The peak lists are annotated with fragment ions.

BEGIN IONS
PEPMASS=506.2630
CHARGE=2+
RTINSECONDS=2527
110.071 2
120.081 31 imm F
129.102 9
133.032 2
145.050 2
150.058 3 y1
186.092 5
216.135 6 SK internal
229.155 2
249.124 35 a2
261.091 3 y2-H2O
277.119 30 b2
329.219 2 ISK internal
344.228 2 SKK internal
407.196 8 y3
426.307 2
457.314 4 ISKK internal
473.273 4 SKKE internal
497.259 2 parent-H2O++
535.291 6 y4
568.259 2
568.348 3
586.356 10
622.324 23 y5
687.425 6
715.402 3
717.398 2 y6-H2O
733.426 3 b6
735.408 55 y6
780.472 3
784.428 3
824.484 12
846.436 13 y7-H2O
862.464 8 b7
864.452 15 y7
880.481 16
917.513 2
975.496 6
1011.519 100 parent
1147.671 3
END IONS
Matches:
#1 FEISKKEM | 99%
Modified residues: none | Bond coverage: 7 of 7 | Measured neutral mass: 1010.511 Da | Stretches of unproven order: none

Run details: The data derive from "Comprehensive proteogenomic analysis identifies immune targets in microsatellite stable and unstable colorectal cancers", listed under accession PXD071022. Derived from Homo sapiens. Experimental condition: material: primary tumor tissue (large intestine); clinical group: colorectal adenocarcinoma; extract: HLA class I peptides (W6/32 immunoprecipitation). Protease digestion: not performed. Acquired on Orbitrap Ascend.